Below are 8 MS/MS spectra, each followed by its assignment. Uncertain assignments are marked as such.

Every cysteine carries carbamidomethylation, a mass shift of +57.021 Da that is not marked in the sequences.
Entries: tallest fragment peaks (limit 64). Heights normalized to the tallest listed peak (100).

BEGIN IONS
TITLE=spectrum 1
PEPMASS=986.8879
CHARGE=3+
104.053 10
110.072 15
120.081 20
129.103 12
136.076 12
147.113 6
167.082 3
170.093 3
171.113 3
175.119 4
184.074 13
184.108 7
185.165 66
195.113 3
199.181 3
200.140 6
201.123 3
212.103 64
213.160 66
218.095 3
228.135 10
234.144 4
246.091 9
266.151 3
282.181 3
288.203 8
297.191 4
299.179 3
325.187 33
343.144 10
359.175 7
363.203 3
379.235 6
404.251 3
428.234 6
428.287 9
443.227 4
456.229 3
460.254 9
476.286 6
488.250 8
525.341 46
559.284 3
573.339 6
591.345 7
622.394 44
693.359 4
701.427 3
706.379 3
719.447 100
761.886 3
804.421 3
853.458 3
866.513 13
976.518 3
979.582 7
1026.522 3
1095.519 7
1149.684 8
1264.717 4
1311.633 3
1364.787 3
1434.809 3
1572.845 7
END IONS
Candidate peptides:
#1 VIMPNIYASNGIIHAVDGILFPPPPALK with an M+1 precursor (0.70)
#2 VIMPNIYASN[Deamidated]GIIHAVDGILFPPPPALK (0.15)
The 1 Da shift has two readings: isotope or deamidation.
Fragment assignments (first sequence): 104.05 [M immonium], 110.07 [H immonium], 120.08 [F immonium], 129.10 [y1-H2O], 136.08 [Y immonium], 147.11 [y1], 171.11 [GI internal], 184.11 [PN-CO internal], 185.17 [a2], 195.11 [PP internal], 200.14 [NI-CO internal], 212.10 [PN internal], 213.16 [b2], 228.14 [NI internal], 266.15 [PPA internal], 282.18 [PAL internal], 325.19 [PNI internal], 343.14 [MPN internal], 363.20 [PPPA internal], 379.24 [PPAL internal], 428.29 [y4], 456.23 [IMPN internal], 460.25 [PPPPA internal], 476.29 [PPPAL internal], 488.25 [PNIY internal], 525.34 [y5], 559.28 [PNIYA internal], 573.34 [PPPPAL internal], 622.39 [y6], 719.45 [y7], 866.51 [y8], 1264.72 [y12]

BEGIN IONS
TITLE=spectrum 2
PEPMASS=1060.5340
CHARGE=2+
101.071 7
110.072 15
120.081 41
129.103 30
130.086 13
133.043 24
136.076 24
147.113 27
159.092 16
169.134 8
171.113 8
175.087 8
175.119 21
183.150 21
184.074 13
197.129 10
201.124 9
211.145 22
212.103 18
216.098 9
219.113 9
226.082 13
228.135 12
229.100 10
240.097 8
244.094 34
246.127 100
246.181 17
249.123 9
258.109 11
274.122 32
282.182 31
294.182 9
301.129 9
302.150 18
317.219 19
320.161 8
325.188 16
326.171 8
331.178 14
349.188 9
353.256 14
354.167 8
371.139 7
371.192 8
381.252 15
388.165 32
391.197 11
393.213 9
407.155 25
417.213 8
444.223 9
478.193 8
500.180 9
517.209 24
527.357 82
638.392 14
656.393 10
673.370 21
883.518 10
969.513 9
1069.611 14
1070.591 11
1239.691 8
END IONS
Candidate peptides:
#1 CINEYAEGIWNIEPLAVK with an M+1 precursor (0.99)
Intensity explained: 68%
Fragment assignments: 129.10 [y1-H2O], 130.09 [y1-NH3], 133.04 [a1], 136.08 [Y immonium], 147.11 [y1], 159.09 [W immonium], 171.11 [GI internal], 183.15 [PL-CO internal], 211.15 [PL internal], 216.10 [NE-CO internal], 226.08 [NE-H2O internal], 228.14 [IN internal], 240.10 [AEG-H2O internal], 244.09 [NE internal], 246.13 [a2], 246.18 [y2], 258.11 [AEG internal], 274.12 [b2], 282.18 [PLA internal], 301.13 [WN internal], 317.22 [y3], 371.14 [b3-NH3], 371.19 [AEGI internal], 381.25 [PLAV internal], 388.17 [b3], 407.16 [NEY internal], 478.19 [NEYA internal], 500.18 [b4-NH3], 517.21 [b4], 527.36 [y5], 638.39 [y6-H2O], 656.39 [y6], 883.52 [y8], 1069.61 [y9], 1239.69 [y11]

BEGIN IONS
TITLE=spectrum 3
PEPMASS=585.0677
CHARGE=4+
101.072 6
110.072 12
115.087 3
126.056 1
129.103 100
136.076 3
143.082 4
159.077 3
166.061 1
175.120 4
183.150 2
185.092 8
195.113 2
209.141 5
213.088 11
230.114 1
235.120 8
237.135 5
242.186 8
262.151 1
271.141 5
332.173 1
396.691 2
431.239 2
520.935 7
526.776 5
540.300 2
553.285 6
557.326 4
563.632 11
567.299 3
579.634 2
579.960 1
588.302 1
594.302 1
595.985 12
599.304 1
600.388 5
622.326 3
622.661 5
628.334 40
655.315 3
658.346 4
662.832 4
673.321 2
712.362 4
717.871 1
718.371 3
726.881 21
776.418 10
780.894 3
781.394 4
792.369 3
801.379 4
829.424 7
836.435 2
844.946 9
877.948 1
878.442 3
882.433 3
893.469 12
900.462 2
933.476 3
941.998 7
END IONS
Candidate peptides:
#1 LKPDPPHVHTAEREEPLSRK with an M+1 precursor (0.90)
Intensity explained: 72%
Fragment assignments: 110.07 [H immonium], 129.10 [y1-H2O], 185.09 [PD-CO internal], 195.11 [PP internal], 209.14 [HV-CO internal], 213.09 [PD internal], 235.12 [PH internal], 237.14 [HV internal], 242.19 [b2], 332.17 [PPH internal], 431.24 [PPHV internal], 563.63 [y14+++], 579.63 [b15+++], 595.99 [y15+++], 600.39 [y5], 628.33 [y16+++], 658.35 [y11++], 717.87 [y12-H2O++], 718.37 [y12-NH3++], 726.88 [y12++], 776.42 [y13++], 836.44 [y14-NH3++], 844.95 [y14++], 893.47 [y15++], 933.48 [y16-NH3++], 942.00 [y16++]

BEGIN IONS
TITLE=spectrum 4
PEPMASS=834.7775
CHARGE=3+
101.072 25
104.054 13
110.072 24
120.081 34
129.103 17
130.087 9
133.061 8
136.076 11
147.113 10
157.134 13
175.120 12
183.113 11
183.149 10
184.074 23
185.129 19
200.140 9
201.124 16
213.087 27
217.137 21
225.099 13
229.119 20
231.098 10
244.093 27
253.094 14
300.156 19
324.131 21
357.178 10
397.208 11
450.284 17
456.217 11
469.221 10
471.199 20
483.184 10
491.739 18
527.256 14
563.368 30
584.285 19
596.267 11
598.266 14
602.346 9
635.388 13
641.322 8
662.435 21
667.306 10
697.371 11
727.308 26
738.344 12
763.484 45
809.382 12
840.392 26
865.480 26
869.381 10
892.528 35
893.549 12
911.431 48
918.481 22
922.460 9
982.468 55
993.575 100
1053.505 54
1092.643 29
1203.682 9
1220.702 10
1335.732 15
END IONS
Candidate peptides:
#1 MISHEELAAALDQVTETVIFRK with an M+1 precursor (0.99)
Intensity explained: 75%
Fragment assignments: 101.07 [Q immonium], 104.05 [M immonium], 110.07 [H immonium], 120.08 [F immonium], 129.10 [y1-H2O], 130.09 [y1-NH3], 147.11 [y1], 157.13 [LA-CO internal], 183.11 [IS-H2O internal], 185.13 [LA internal], 201.12 [IS internal], 213.09 [TE-H2O internal], 217.14 [a2], 225.10 [SH internal], 229.12 [LD internal], 231.10 [TE internal], 244.09 [DQ internal], 300.16 [ALD internal], 357.18 [LDQ internal], 450.28 [y3], 456.22 [b8++], 469.22 [b4], 483.18 [SHEE internal], 491.74 [b9++], 527.26 [b10++], 563.37 [y4], 598.27 [b5], 602.35 [y10-NH3++], 662.44 [y5], 727.31 [b6], 763.48 [y6], 840.39 [b7], 892.53 [y7], 911.43 [b8], 982.47 [b9], 993.58 [y8], 1053.51 [b10], 1092.64 [y9], 1203.68 [y10-NH3], 1220.70 [y10], 1335.73 [y11]

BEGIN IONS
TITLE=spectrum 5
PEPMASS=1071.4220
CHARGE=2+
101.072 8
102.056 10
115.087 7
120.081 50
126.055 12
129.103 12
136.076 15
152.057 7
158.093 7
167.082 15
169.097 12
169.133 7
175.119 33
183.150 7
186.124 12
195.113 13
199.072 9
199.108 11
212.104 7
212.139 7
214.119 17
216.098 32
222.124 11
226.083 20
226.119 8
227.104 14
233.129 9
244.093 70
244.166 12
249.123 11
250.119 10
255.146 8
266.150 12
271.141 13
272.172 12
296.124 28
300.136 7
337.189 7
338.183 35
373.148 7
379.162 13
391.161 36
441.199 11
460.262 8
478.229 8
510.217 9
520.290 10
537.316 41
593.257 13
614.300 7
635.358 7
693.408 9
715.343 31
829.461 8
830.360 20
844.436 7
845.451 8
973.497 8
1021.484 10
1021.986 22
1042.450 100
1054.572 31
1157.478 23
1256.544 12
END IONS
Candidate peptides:
#1 NEFTS[Phospho]PEVDPDDTFEYR with an M+1 precursor (0.90)
#2 NEFT[Phospho]SPEVDPDDTFEYR with an M+1 precursor (0.10)
These differ only in where the modification sits.
Intensity explained: 51%
Fragment assignments (first sequence): 102.06 [E immonium], 120.08 [F immonium], 136.08 [Y immonium], 158.09 [y1-NH3], 175.12 [y1], 199.11 [PE-CO internal], 216.10 [a2], 226.08 [b2-H2O], 227.10 [PE internal], 244.09 [b2], 249.12 [FT internal], 338.18 [y2], 373.15 [b3-H2O], 391.16 [b3], 441.20 [PEVD internal], 614.30 [y4], 715.34 [y5], 1042.45 [y8], 1157.48 [y9], 1256.54 [y10]

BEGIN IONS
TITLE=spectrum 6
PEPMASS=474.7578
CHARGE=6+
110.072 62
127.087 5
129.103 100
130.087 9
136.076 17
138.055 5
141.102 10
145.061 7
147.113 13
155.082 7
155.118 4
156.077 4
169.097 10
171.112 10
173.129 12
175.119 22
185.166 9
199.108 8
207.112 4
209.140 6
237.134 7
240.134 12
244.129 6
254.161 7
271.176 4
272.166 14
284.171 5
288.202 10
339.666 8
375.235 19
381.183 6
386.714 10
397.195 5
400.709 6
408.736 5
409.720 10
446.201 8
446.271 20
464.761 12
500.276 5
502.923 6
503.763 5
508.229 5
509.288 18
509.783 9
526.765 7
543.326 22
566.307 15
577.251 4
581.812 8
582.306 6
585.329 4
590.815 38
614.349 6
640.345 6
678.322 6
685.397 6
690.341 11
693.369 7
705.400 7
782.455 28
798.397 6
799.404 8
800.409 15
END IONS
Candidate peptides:
#1 LKSDHHVTVDHAGHSIPTKPAAPASIR with an M+1 precursor (0.90)
Intensity explained: 34%
Fragment assignments: 110.07 [H immonium], 175.12 [y1], 240.13 [PAA internal], 271.18 [y2-NH3], 272.17 [y5++], 288.20 [y2], 375.24 [y3], 400.71 [b7-NH3++], 446.27 [y4], 500.28 [b9-H2O++], 543.33 [y5], 685.40 [y7], 690.34 [b13-H2O++], 782.46 [y8], 800.41 [b7-NH3]

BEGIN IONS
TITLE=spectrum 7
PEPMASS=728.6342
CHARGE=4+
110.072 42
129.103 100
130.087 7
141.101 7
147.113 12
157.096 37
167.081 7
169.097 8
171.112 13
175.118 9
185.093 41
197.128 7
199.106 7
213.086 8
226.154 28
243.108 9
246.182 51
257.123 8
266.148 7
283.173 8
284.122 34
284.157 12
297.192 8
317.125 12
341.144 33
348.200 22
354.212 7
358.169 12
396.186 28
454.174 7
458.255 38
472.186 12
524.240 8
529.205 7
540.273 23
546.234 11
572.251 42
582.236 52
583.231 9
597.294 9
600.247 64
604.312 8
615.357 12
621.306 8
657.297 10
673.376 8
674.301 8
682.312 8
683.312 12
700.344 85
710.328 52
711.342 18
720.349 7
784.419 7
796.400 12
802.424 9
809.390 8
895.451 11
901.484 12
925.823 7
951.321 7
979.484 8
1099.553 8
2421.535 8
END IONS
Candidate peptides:
#1 SPVQQTKPSPAPTSTTADSKVESKPDVK with an M+1 precursor (0.90)
Intensity explained: 27%
Fragment assignments: 130.09 [y1-NH3], 147.11 [y1], 157.10 [a2], 167.08 [b2-H2O], 185.09 [b2], 246.18 [y2], 266.15 [b3-H2O], 284.16 [b3], 358.17 [QQT internal], 458.26 [y4], 540.27 [b5], 597.29 [y17+++], 673.38 [y6], 784.42 [y7-H2O], 796.40 [y15++], 802.42 [y7], 895.45 [y17++], 901.48 [y8], 979.48 [y19++]

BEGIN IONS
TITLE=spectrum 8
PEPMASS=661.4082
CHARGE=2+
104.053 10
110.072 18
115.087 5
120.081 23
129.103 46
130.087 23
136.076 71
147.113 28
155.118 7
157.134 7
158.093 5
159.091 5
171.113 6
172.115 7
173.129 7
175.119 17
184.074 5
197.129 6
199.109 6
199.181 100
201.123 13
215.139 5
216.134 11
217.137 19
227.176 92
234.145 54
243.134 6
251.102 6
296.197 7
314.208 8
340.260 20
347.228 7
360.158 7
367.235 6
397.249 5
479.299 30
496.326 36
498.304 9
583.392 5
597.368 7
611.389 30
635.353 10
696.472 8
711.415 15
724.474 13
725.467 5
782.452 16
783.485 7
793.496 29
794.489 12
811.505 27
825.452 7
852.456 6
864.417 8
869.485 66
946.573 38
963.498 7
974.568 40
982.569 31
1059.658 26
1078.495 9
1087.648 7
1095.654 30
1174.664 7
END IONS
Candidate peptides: unassigned

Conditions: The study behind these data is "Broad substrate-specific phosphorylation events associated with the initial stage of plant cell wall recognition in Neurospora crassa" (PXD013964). Source organism: Neurospora crassa. Proteins were digested with trypsin. Mass spectrometer: Q Exactive.